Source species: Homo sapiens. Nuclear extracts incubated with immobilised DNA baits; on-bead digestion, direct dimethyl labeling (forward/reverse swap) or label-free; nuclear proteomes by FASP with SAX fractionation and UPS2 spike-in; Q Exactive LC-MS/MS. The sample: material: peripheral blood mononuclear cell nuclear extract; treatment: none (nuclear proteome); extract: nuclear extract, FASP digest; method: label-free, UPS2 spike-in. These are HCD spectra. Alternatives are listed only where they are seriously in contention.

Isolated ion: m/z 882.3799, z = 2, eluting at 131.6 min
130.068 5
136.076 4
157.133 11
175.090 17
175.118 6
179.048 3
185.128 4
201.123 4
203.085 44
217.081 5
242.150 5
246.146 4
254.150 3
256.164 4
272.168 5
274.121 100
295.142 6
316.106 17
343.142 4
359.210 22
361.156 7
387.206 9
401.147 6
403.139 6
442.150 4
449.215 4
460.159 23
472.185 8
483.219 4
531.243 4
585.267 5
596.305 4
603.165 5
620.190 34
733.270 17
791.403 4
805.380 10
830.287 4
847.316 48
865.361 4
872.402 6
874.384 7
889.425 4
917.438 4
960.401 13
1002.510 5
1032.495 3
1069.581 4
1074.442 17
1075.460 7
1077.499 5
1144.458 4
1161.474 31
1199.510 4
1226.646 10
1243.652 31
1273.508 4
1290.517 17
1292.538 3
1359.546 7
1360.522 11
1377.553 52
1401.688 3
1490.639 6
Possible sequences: {"MAAISESNINLC[Carbamidomethyl]GSHC[Carbamidomethyl]": 0.99}
Mods: carbamidomethylation on C12 and carbamidomethylation on C16 | Monoisotopic mass: 1762.7437 Da | Precursor error: +0.9 ppm | Bonds covered: 14 of 15 | Protein match: Transketolase (TKT, P29401) | Residues the ladder does not order: M1-A2
Peaks accounted for: y1 (179.048), y2 (316.106), y3 (403.139), y4 (460.159), y5 (620.190), y6 (733.270), y7 (847.316), y8 (960.401), y9 (1074.442), y10 (1161.474), y11 (1290.517), y12 (1377.553), y13 (1490.639), b2 (203.085), b3 (274.121), b4 (387.206), b9 (917.438), y4-H2O (442.150), y7-NH3 (830.287), y10-NH3 (1144.458), y12-H2O (1359.546), y12-NH3 (1360.522), b6-H2O (585.267), a2 (175.090), a4 (359.210), int. AI-CO (157.133), int. AI (185.128), int. IS (201.123), int. SE (217.081), int. AAI (256.164)